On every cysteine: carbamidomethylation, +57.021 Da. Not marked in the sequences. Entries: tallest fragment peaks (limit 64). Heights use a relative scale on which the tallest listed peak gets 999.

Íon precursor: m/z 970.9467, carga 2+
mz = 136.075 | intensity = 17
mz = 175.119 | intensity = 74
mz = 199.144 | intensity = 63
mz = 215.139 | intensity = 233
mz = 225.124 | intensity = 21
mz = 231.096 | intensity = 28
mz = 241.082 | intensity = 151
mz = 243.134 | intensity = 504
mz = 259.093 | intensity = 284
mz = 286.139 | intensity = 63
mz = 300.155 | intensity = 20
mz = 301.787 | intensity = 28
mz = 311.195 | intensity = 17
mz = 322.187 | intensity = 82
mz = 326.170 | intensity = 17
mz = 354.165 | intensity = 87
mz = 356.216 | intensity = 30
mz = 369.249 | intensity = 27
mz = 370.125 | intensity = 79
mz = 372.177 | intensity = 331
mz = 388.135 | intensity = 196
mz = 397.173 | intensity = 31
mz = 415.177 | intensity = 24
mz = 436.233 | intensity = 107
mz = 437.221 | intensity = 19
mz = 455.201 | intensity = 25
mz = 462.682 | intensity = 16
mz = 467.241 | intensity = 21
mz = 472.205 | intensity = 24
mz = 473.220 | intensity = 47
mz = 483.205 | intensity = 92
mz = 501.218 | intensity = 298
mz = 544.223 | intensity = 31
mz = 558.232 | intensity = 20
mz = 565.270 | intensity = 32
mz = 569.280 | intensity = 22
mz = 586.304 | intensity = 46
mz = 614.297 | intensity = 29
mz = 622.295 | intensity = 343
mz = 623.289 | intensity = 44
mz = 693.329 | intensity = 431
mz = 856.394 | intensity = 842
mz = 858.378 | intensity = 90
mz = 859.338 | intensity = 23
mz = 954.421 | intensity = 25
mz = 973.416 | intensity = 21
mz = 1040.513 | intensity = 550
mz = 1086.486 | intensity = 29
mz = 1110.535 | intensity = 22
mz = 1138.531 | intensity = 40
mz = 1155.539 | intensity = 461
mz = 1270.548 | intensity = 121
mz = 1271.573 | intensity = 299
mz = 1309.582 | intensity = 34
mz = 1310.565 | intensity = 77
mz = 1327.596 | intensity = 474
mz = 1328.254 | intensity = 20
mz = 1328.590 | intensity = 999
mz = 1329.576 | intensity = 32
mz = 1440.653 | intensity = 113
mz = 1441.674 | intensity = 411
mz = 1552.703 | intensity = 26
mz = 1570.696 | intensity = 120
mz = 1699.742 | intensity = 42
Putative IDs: {"IEEELGDN(deam)AIYAGENFR": "99%"}
Theoretical neutral mass: 1939.8800 Da; Mass error: -0.6 ppm; Share of listed intensity explained: 71%; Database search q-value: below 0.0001; Organism: Sordaria macrospora; Residues whose order the peaks leave open: I1-E2, A9-I10
Peak annotations: 175.119: y1, 322.187: y2, 436.233: y3, 565.270: y4, 622.295: y5, 693.329: y6, 856.394: y7, 1040.513: y9, 1155.539: y10, 1270.548: y11, 1327.596: y12, 1440.653: y13, 243.134: b2, 372.177: b3, 501.218: b4, 614.297: b5, 1138.531: y10-NH3, 569.280: y10-H2O(2+), 1309.582: y12-H2O, 1310.565: y12-NH3, 1552.703: y14-NH3, 225.124: b2-H2O, 354.165: b3-H2O, 483.205: b4-H2O, 954.421: b9-H2O, 215.139: a2, 473.220: a4, 586.304: a5, 231.096: internal EE-CO, 241.082: internal EE-H2O, 259.093: internal EE, 286.139: internal LGD, 300.155: internal ELG, 370.125: internal EEE-H2O, 388.135: internal EEE, 136.075: immonium Y

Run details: Organism: Sordaria macrospora. Peptides were produced with trypsin as the protease.